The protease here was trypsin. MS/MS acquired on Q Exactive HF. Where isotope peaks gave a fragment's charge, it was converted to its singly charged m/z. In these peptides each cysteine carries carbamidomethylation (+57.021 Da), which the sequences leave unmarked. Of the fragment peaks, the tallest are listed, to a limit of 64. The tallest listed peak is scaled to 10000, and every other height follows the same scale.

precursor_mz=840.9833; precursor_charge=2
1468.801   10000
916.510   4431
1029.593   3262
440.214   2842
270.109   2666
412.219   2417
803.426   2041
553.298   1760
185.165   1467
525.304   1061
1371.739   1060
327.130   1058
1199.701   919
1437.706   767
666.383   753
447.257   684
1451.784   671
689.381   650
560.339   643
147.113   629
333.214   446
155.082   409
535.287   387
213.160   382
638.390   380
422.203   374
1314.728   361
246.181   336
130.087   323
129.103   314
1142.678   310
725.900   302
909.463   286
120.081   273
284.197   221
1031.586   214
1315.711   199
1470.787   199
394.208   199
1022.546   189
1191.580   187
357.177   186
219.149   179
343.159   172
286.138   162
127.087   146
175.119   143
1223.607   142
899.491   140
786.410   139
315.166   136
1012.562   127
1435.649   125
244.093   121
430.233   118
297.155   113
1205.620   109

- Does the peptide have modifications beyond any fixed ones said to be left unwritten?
  No, none.

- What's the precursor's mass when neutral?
  1679.952 Da. Working: subtract the proton mass 1.00728 from the m/z, then multiply by 2.

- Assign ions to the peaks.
  147.113 [y1 +K] | 246.181 [y2 +V] | 333.214 [y3 +S] | 447.257 [y4 +N] | 560.339 [y5 +L] | 689.381 [y6 +E] | 803.426 [y7 +N] | 916.510 [y8 +L] | 1029.593 [y9 +I] | 1142.678 [y10 +L] | 1199.701 [y11 +G] | 1314.728 [y12 +D] | 1371.739 [y13 +G] | 1468.801 [y14 +P] | 213.160 [b2 +LV] | 129.103 [y1-H2O] | 130.087 [y1-NH3] | 430.233 [y4-NH3] | 899.491 [y8-NH3] | 1012.562 [y9-NH3] | 1451.784 [y14-NH3] | 725.900 [y14-H2O++] | 185.165 [a2] | 127.087 [int PG-CO] | 155.082 [int PG] | 244.093 [int NE] | 270.109 [int PGD] | 284.197 [int GLI] | 286.138 [int DGL] | 297.155 [int LNS-H2O] | 315.166 [int LNS] | 327.130 [int PGDG] | 343.159 [int GDGL] | 357.177 [int LNE] | 440.214 [int PGDGL] | 553.298 [int PGDGLI]

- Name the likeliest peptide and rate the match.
  LVPGDGLILNELNSVK 99%

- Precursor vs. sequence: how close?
  The theoretical m/z is 840.9802, which gives an error of +3.7 ppm.